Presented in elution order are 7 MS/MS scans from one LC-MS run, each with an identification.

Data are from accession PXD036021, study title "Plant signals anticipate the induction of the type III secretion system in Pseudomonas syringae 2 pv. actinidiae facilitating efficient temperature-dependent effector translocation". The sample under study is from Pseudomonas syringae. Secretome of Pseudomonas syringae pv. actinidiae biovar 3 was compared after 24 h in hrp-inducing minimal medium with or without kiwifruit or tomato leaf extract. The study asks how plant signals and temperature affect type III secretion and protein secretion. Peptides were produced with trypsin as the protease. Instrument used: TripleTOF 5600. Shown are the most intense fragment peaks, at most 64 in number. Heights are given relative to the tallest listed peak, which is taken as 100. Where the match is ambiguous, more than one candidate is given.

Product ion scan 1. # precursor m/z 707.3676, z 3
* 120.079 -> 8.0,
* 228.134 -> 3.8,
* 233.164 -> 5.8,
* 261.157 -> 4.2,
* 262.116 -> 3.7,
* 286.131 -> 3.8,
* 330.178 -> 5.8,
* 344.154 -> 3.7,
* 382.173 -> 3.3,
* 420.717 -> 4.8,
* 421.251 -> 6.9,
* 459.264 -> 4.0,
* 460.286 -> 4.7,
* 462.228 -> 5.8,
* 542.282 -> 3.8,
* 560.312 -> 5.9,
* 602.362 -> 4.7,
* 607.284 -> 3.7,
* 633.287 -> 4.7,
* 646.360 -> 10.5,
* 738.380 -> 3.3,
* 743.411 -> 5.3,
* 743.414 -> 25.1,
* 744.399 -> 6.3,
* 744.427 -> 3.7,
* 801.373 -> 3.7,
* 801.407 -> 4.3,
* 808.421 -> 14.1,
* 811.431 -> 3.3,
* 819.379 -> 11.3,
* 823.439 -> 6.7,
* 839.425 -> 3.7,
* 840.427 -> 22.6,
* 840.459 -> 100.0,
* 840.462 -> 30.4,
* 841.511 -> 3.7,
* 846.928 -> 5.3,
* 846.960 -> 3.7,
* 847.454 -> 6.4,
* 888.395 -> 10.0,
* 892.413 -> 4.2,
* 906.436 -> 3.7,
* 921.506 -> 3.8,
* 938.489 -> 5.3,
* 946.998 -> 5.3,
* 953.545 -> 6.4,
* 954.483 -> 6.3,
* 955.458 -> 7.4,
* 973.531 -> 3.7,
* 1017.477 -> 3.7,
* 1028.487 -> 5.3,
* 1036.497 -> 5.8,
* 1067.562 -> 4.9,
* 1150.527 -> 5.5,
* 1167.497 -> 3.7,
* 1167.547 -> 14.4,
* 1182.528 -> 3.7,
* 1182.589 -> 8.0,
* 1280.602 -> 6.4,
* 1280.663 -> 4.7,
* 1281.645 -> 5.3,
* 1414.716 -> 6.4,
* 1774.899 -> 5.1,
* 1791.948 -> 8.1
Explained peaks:
ion	m/z
y4	460.286
y6	646.360
y7	743.411
y8	840.459
y9	953.545
y14++	744.399
b2	261.157
b5	633.287
b7	819.379
b8	906.436
b10	1167.547
b11	1280.602
y8-NH3	823.439
b7-H2O	801.373
b8-H2O	888.395
b10-NH3	1150.527
a2	233.164
int NL	228.134
imm(F)	120.079
Match: LFQEDSVSFNLPPGEVSVR - 99%
Mass error: +10.5 ppm; Bond coverage: 9 of 18; Measured neutral mass: 2119.081 Da

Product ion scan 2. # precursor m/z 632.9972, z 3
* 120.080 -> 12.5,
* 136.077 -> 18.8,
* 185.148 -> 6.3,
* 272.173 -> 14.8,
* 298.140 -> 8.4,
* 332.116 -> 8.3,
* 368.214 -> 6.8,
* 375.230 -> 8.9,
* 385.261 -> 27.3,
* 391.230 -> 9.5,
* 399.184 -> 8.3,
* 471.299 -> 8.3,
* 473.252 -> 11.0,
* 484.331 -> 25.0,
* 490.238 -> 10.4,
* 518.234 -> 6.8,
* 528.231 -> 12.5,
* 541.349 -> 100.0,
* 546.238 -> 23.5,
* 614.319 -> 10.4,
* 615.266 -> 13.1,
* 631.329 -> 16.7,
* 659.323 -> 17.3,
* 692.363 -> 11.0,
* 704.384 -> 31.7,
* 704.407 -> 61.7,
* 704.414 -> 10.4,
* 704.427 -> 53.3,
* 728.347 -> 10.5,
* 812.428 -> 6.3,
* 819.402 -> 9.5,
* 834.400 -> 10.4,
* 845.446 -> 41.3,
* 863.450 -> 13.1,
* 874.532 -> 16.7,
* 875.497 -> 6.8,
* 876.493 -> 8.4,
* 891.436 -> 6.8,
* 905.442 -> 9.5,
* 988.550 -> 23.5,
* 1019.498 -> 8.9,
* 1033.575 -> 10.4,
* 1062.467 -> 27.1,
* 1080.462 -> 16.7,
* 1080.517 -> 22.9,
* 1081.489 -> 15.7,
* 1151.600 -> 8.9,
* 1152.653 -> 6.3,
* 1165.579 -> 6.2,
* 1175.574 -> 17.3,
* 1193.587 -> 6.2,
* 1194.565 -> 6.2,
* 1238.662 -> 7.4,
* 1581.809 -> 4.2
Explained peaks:
ion	m/z
y2	272.173
y3	385.261
y4	484.331
y5	541.349
y6	704.407
y8	874.532
y9	988.550
y10	1151.600
y11	1238.662
y14	1581.809
b5	546.238
b6	659.323
b11	1193.587
b5-H2O	528.231
b7-H2O	728.347
b10-H2O	1062.467
b11-H2O	1175.574
a6	631.329
a11	1165.579
imm(Y)	136.077
Match: LTTDDISYNGLYGVLPR - 99%
Mass error: +3.6 ppm; Bond coverage: 11 of 16; Measured neutral mass: 1895.970 Da

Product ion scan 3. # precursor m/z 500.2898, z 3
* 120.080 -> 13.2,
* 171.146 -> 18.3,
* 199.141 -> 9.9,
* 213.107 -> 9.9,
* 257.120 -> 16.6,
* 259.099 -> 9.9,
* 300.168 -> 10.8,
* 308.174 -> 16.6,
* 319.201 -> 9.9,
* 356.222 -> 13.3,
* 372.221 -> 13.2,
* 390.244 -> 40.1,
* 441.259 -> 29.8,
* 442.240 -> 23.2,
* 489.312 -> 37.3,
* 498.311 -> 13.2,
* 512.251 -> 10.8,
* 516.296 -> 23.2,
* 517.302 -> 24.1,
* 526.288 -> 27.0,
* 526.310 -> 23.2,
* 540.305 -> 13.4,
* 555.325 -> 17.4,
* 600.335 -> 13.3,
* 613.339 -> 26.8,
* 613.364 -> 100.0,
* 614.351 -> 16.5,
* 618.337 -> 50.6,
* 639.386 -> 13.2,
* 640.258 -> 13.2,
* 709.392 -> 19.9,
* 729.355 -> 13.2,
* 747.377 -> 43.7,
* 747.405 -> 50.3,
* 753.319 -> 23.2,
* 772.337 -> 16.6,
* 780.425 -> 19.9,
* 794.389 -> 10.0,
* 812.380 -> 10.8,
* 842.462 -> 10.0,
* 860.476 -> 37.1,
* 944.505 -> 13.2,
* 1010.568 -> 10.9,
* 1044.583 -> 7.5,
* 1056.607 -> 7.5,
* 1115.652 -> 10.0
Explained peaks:
ion	m/z
y3	319.201
y5	489.312
y6	618.337
y7	747.377
y8	860.476
y10	1044.583
y11	1115.652
b2	199.141
b7	526.288
b8	639.386
b11	1010.568
y4-H2O	372.221
y6-H2O	600.335
y8-H2O	842.462
y13-H2O++	613.339
a2	171.146
int LLE	356.222
Match: VVGGAAALLEEVAATK - 99%
Mass error: +4.9 ppm; Bond coverage: 9 of 15; Organism: Pseudomonas syringae; Measured neutral mass: 1497.848 Da

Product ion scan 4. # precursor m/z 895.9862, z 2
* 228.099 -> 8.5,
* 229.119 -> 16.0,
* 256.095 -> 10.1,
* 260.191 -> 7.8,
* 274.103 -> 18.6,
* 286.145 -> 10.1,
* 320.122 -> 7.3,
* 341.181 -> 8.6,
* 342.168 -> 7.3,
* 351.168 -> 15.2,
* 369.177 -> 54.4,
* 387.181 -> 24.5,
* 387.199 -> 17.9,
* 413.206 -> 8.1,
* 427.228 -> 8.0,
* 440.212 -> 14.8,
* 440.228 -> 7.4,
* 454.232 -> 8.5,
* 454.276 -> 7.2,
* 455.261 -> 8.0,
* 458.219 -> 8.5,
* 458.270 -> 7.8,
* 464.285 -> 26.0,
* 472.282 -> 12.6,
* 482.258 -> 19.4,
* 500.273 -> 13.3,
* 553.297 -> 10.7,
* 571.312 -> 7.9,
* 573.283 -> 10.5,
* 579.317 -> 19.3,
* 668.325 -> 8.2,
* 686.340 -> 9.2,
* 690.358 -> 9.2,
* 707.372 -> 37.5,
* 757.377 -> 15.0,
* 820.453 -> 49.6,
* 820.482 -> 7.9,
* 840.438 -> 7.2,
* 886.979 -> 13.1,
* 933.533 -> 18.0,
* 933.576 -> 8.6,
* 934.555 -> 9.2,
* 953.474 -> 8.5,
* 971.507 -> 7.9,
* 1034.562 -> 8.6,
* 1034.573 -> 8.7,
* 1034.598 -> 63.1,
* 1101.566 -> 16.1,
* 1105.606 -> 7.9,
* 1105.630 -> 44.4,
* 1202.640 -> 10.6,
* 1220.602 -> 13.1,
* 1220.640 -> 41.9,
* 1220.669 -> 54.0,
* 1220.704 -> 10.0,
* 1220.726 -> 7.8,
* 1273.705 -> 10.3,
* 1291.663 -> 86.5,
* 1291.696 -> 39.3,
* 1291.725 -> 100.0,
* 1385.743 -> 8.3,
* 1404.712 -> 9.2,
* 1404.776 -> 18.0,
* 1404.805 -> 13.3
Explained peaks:
ion	m/z
y4	464.285
y5	579.317
y6	707.372
y7	820.453
y8	933.533
y9	1034.598
y10	1105.630
y11	1220.640
y12	1291.696
y13	1404.776
b2	229.119
b3	286.145
b4	387.181
b5	500.273
b6	571.312
b7	686.340
b8	757.377
b10	971.507
y6-NH3	690.358
y8-H2O++	458.270
y11-H2O	1202.640
b4-H2O	369.177
b5-H2O	482.258
b6-H2O	553.297
b7-H2O	668.325
precursor-H2O++	886.979
int DGT-H2O	256.095
int DGT	274.103
Match: LDGTIADATLLQDGFLK - 99%
Mass error: +6.5 ppm; Bond coverage: 12 of 16; Measured neutral mass: 1789.958 Da

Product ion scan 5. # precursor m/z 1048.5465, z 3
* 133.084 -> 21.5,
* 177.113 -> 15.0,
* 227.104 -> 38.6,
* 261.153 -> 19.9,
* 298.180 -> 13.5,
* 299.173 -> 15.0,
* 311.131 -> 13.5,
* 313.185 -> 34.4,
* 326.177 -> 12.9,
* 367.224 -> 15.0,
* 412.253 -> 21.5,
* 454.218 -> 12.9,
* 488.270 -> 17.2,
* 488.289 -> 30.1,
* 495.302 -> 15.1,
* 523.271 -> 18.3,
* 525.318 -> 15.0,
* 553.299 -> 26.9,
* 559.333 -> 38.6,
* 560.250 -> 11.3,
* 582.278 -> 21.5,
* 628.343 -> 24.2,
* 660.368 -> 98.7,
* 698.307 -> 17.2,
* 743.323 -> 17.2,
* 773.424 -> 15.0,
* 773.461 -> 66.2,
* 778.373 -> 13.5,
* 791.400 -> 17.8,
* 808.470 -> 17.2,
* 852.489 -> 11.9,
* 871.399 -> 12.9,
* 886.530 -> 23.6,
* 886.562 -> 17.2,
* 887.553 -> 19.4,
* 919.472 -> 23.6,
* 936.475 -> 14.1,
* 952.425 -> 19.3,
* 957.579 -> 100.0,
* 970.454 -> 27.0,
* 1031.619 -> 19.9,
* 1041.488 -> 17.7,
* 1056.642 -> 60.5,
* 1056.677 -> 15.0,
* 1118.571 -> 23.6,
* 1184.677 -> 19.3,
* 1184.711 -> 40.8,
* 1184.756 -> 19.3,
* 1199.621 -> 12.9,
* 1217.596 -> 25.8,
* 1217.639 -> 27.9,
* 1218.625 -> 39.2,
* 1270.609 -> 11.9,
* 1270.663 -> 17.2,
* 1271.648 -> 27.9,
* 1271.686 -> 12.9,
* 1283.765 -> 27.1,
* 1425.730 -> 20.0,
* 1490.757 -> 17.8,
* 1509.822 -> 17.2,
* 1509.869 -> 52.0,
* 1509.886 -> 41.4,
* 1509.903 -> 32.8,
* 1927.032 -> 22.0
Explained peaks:
ion	m/z
y2	261.153
y4	488.289
y6	660.368
y7	773.461
y8	886.530
y9	957.579
y10	1056.642
y11	1184.711
y12	1283.765
y14	1509.869
y19	1927.032
b3	313.185
b4	412.253
b7	791.400
b11	1217.596
b5-H2O	495.302
b11-H2O	1199.621
int PE	227.104
int QAV	299.173
int PEVQV	553.299
Match: AQIVTDYQQAVGDTGSPEVQVALLTANINK - 90%
Mass error: +1.0 ppm; Bond coverage: 14 of 29; Organism: Pseudomonas syringae; Measured neutral mass: 3142.618 Da

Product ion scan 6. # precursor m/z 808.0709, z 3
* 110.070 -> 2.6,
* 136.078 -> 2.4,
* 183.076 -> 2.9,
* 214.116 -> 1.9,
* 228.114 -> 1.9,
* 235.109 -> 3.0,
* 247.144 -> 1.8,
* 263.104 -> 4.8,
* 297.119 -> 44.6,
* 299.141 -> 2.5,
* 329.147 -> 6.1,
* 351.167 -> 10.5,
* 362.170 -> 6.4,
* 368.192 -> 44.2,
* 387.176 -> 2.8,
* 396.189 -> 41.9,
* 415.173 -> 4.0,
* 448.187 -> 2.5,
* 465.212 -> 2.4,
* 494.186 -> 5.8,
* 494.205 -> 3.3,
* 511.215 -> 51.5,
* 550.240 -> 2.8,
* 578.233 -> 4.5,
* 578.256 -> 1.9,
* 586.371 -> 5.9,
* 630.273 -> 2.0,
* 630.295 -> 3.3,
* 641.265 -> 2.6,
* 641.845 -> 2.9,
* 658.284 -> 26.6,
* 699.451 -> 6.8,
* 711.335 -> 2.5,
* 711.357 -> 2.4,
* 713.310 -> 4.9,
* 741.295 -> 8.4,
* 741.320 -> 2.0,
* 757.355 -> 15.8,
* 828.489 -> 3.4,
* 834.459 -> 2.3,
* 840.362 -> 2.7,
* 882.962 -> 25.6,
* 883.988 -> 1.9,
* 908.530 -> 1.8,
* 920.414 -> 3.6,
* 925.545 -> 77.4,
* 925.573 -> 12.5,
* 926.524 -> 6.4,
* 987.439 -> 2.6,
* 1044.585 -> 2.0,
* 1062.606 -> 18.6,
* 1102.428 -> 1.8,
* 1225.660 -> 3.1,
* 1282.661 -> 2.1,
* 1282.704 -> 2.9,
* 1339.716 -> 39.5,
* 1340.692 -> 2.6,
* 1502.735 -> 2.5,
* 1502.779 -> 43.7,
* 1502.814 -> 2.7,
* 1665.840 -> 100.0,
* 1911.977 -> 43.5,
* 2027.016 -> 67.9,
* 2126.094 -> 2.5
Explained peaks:
ion	m/z
y5	586.371
y6	699.451
y7	828.489
y8	925.545
y9	1062.606
y10	1225.660
y11	1282.704
y11++	641.845
y12	1339.716
y13	1502.779
y14	1665.840
y15++	882.962
y16	1911.977
y17	2027.016
y18	2126.094
b2	183.076
b3	297.119
b4	396.189
b5	511.215
b6	658.284
b7	757.355
b8	920.414
y8-NH3	908.530
y9-H2O	1044.585
b5-NH3	494.186
b6-NH3	641.265
a4	368.192
int DF-CO	235.109
int FV	247.144
int DF	263.104
int NVD	329.147
int VDF	362.170
int GGYH	415.173
imm(H)	110.070
imm(Y)	136.078
Match: (pyro)-QANVDFVYYGGYHPELGQILR - 99%
Mass error: +6.4 ppm; Bond coverage: 15 of 20; Measured neutral mass: 2421.191 Da

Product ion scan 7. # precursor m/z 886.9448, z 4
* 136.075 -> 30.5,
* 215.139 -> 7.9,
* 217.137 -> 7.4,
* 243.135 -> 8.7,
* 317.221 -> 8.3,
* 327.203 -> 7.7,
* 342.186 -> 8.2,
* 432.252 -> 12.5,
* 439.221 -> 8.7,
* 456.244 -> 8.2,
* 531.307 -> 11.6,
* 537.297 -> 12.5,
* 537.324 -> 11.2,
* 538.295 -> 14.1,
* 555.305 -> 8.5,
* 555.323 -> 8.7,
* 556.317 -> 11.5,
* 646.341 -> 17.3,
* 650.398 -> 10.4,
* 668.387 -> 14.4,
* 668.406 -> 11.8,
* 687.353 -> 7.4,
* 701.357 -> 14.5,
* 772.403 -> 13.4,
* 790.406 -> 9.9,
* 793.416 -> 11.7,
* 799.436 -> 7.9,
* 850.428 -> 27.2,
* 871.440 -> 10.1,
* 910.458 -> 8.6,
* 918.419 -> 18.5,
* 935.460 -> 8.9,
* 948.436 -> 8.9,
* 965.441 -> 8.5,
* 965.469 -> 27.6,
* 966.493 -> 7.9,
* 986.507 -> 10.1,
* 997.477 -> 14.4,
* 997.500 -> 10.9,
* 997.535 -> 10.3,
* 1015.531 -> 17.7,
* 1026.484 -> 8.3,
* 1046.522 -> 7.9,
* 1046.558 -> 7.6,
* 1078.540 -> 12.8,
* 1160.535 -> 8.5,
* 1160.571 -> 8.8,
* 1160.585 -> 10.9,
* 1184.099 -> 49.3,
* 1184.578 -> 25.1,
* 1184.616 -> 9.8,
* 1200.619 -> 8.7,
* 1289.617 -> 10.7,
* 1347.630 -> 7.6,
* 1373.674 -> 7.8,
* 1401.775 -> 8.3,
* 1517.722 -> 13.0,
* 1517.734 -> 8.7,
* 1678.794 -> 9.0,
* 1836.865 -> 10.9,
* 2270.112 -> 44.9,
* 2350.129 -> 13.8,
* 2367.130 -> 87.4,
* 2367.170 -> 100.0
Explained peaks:
ion	m/z
y3	317.221
y4	432.252
y5	531.307
y6	646.341
y7	793.416
y8	850.428
y9	965.469
y10	1078.540
y15	1678.794
y20	2270.112
y21	2367.170
y21++	1184.099
y24++	1373.674
y26+++	997.477
b2	243.135
b4	456.244
b5	555.305
b6	668.406
b7	799.436
b9	1015.531
y9-NH3	948.436
y21-NH3	2350.129
b4-NH3	439.221
b5-H2O	537.297
b5-NH3	538.295
b6-H2O	650.398
b8-H2O	910.458
b9-H2O	997.500
b10-H2O	1160.571
a2	215.139
int LVN	327.203
int PPF	342.186
imm(Y)	136.075
Match: ELVNVLMESYPPFSFLNDKNELDGFDVDVAK - 99%
Mass error: +10.8 ppm; Bond coverage: 17 of 30; Measured neutral mass: 3543.750 Da